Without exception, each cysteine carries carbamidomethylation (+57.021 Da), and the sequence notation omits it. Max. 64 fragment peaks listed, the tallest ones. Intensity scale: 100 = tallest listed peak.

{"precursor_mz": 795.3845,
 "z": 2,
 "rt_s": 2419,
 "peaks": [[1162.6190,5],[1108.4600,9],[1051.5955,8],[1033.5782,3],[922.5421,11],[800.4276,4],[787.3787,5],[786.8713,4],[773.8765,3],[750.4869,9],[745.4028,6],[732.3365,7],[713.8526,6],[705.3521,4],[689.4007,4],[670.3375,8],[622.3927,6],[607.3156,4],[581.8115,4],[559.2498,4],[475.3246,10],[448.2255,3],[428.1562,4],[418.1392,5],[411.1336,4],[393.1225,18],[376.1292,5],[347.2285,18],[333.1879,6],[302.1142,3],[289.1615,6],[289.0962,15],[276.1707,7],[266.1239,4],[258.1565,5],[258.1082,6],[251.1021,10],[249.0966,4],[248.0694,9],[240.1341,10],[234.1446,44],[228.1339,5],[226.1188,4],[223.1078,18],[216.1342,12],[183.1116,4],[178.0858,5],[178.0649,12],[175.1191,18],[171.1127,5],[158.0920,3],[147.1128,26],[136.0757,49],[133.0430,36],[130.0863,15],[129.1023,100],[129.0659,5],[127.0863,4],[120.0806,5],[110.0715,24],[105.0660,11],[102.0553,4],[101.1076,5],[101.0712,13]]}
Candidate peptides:
1. YSCQEGDKFKLSK, probability 0.99
Modified residues: only the fixed ones
Formula: C69H108N18O23S
Monoisotopic mass: 1588.7555 Da
Precursor mass error: -0.7 ppm
Share of listed intensity explained: 71%
Bonds covered: 10 of 12
Protein: Protein S100-A2 (S100A2, P29034)
Location: 20-32
Order not shown by the fragments: Q4-E5, G6-D7
Ion assignments: y1 (147.1128) | y2 (234.1446) | y3 (347.2285) | y4 (475.3246) | y5 (622.3927) | y6 (750.4869) | y8 (922.5421) | y11++ (670.3375) | y12++ (713.8526) | b2 (251.1021) | b3 (411.1336) | y1-H2O (129.1023) | y1-NH3 (130.0863) | y2-H2O (216.1342) | y10-NH3 (1162.6190) | y10-NH3++ (581.8115) | b3-H2O (393.1225) | a2 (223.1078) | prec-NH3++ (786.8713) | internal SC (248.0694) | internal QE (258.1082) | internal KF (276.1707) | internal CQ (289.0962) | internal SCQ (376.1292) | internal CQE (418.1392) | imm(Q) (101.0712) | imm(K) (101.1076) | imm(E) (102.0553) | imm(F) (120.0806) | imm(C(cam)) (133.0430) | imm(Y) (136.0757) | prec-NH3++ iso1 (787.3787)

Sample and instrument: The sample originates from Homo sapiens. Protein digestion was performed with trypsin. Fragmentation method: HCD.